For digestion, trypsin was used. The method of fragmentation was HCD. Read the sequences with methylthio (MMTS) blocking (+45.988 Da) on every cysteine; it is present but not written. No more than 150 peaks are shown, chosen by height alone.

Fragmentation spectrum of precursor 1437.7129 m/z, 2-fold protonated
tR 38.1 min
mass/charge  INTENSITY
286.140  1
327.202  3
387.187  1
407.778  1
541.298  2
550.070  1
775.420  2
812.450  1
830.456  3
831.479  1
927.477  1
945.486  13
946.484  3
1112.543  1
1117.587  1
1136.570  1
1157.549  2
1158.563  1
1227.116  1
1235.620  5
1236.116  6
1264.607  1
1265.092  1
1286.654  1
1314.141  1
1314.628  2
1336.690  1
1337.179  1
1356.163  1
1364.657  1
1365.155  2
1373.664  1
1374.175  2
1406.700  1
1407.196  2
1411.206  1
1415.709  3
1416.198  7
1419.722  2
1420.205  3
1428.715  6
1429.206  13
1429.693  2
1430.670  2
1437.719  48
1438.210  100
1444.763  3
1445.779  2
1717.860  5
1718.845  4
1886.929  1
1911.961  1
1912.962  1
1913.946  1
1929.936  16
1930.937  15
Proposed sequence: TTTTPTKVDPDTGDVVERGEPTTEVTK
ID confidence: probable, 90%
Modified residues: none | Monoisotopic mass: 2873.4142 Da | Precursor mass error: -1.0 ppm | Explained intensity: 86% | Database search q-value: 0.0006 | Measured neutral mass: 2873.411 Da
Explained peaks: 775.420: y7 | 1117.587: y10 +RGE | 1444.763: y13 +VVE | 1717.860: y16 +TGD | 1929.936: y18 +PD | 1136.570: y21²⁺ +KVD | 1235.620: y23²⁺ +PT | 830.456: b8 | 945.486: b9 +D | 1430.670: b14 | 1264.607: b24²⁺ | 1314.141: b25²⁺ +V | 1364.657: b26²⁺ +T | 1227.116: y23-NH3²⁺ | 286.140: b3-H2O | 387.187: b4-H2O | 812.450: b8-H2O | 927.477: b9-H2O | 1356.163: b26-NH3²⁺ | 1428.715: parent-H2O²⁺ | 1429.206: parent-NH3²⁺ | 1437.719: parent²⁺ | 327.202: int. PTK | 541.298: int. PTKVD | 946.484: b9 13C | 1236.116: y23²⁺ 13C | 1365.155: b26²⁺ 13C | 1438.210: parent²⁺ 13C | 1445.779: y13 13C | 1930.937: y18 13C